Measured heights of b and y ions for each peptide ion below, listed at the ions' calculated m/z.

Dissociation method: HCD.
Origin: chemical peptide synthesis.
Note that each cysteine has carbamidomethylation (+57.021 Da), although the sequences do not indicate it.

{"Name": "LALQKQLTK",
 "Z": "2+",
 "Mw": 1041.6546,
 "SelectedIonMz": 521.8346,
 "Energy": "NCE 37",
 "ions": [[185.128,1000,"b2"],[617.398,750,"y5"],[858.541,610,"y7"],[745.457,570,"y6"],[465.293,500,"y8²⁺"],[429.774,420,"y7²⁺"],[147.113,400,"y1"],[248.160,390,"y2"],[489.303,370,"y4"],[929.578,280,"y8"],[682.425,220,"b6"],[361.245,210,"y3"],[298.213,120,"b3"],[373.232,100,"y6²⁺"],[426.271,70,"b4"],[795.509,60,"b7"],[309.203,20,"y5²⁺"],[896.556,20,"b8"]]}

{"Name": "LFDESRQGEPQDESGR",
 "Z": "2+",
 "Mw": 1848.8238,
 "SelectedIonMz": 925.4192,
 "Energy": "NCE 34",
 "ions": [[788.353,1000,"y7"],[737.829,980,"y13²⁺"],[448.215,970,"y4"],[673.308,660,"y12²⁺"],[1062.485,630,"b9"],[1402.623,550,"b12"],[319.172,380,"y3"],[974.417,280,"y9"],[917.396,220,"y8"],[1102.476,200,"y10"],[175.119,190,"y1"],[748.362,190,"b6"],[795.343,150,"y14²⁺"],[563.242,120,"y5"],[376.187,110,"b3"],[1531.666,90,"b13"],[232.140,80,"y2"],[261.160,70,"b2"],[876.421,70,"b7"],[1287.596,70,"b11"],[505.229,50,"b4"],[933.442,50,"b8"],[629.792,40,"y11²⁺"],[868.877,40,"y15²⁺"],[1675.719,40,"b15"],[691.301,30,"y6"],[531.746,10,"b9²⁺"]]}

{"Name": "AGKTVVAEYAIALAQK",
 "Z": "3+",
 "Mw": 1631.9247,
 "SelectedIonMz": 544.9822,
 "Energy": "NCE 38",
 "ions": [[530.330,1000,"y5"],[346.208,646,"y3"],[643.414,562,"y6"],[459.293,500,"y4"],[756.425,479,"b8"],[257.161,375,"b3"],[714.451,375,"y7"],[275.171,333,"y2"],[556.345,292,"b6"],[627.382,250,"b7"],[147.113,208,"y1"],[457.277,208,"b5"],[439.261,146,"y8²⁺"],[358.208,104,"b4"],[877.514,104,"y8"],[919.488,83,"b9"],[990.525,83,"b10"],[378.716,62,"b8²⁺"],[129.066,42,"b2"],[314.195,42,"b7²⁺"]]}

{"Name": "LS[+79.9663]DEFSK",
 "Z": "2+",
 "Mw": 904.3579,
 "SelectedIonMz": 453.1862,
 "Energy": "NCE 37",
 "ions": [[234.145,1000,"y2"],[381.213,520,"y3"],[147.113,360,"y1"],[510.256,250,"y4"],[625.283,80,"y5"],[792.281,20,"y6"],[281.090,10,"b2"]]}

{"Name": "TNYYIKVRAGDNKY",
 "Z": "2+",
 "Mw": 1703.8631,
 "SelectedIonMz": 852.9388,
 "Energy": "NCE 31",
 "ions": [[216.098,1000,"b2"],[379.161,960,"b3"],[1050.569,730,"y9"],[762.402,600,"b13²⁺"],[1163.653,550,"y10"],[922.474,410,"y8"],[1326.716,370,"y11"],[542.225,310,"b4"],[745.394,310,"y12²⁺"],[823.406,300,"y7"],[1281.659,240,"b11"],[663.862,170,"y11²⁺"],[424.219,160,"y3"],[310.176,130,"y2"],[802.415,110,"y13²⁺"],[1489.780,100,"y12"],[882.472,90,"b7"],[1038.573,80,"b8"],[1395.702,80,"b12"],[667.305,70,"y6"],[582.330,60,"y10²⁺"],[698.354,60,"b12²⁺"],[525.788,40,"y9²⁺"],[641.333,40,"b11²⁺"],[596.267,30,"y5"],[1166.632,30,"b10"],[539.246,20,"y4"],[1109.610,20,"b9"],[182.081,10,"y1"]]}

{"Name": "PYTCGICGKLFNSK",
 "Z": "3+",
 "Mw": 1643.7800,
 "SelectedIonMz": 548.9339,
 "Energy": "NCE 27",
 "ions": [[692.839,1000,"y12²⁺"],[774.371,500,"y13²⁺"],[642.315,222,"y11²⁺"],[261.123,153,"b2"],[953.487,125,"y8"],[608.340,97,"y5"],[477.247,83,"y8²⁺"],[793.457,83,"y7"],[562.300,69,"y10²⁺"],[692.307,69,"b6"],[1123.593,69,"y10"],[495.256,56,"y4"],[147.113,42,"y1"],[234.145,42,"y2"],[348.188,42,"y3"],[362.171,42,"b3"],[397.232,42,"y7²⁺"],[579.223,42,"b5"],[749.844,14,"b13²⁺"]]}

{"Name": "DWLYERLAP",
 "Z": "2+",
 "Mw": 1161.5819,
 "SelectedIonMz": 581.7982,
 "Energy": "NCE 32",
 "ions": [[302.114,1000,"b2"],[116.071,880,"y1"],[748.399,850,"y6"],[861.483,770,"y7"],[585.336,240,"y5"],[1047.526,230,"b8"],[187.108,160,"y2"],[415.198,110,"b3"],[432.206,100,"b6²⁺"],[863.405,90,"b6"],[976.489,90,"b7"],[456.293,80,"y4"]]}

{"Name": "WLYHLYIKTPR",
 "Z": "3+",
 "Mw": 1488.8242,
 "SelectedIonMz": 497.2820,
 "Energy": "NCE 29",
 "ions": [[595.838,1000,"y9²⁺"],[272.172,710,"y2"],[501.314,490,"y4"],[652.380,490,"y10²⁺"],[514.306,480,"y8²⁺"],[373.219,420,"y3"],[777.462,400,"y6"],[890.546,370,"y7"],[614.398,240,"y5"],[300.171,110,"b2"],[175.119,70,"y1"],[445.777,70,"y7²⁺"],[876.440,50,"b6"],[713.377,40,"b5"],[307.703,30,"y5²⁺"],[389.235,30,"y6²⁺"],[600.293,30,"b4"],[1027.605,30,"y8"],[187.113,20,"y3²⁺"],[989.524,20,"b7"]]}

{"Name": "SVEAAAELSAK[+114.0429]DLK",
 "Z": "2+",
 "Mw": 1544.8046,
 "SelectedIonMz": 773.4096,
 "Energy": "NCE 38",
 "ions": [[187.108,1000,"b2"],[775.431,780,"y6"],[316.150,690,"b3"],[1088.595,610,"y9"],[888.515,590,"y7"],[617.362,480,"y4"],[1017.557,450,"y8"],[688.399,370,"y5"],[1159.632,350,"y10"],[387.187,330,"b4"],[375.224,220,"y3"],[260.197,210,"y2"],[1230.669,210,"y11"],[147.113,180,"y1"],[458.225,110,"b5"],[1359.711,110,"y12"],[529.262,40,"b6"]]}

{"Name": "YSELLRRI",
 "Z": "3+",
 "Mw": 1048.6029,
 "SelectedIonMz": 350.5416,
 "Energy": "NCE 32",
 "ions": [[443.777,1000,"y7²⁺"],[279.198,220,"y4²⁺"],[335.740,200,"y5²⁺"],[400.261,140,"y6²⁺"],[288.203,50,"y2"],[222.656,30,"y3²⁺"],[557.388,20,"y4"],[132.102,10,"y1"]]}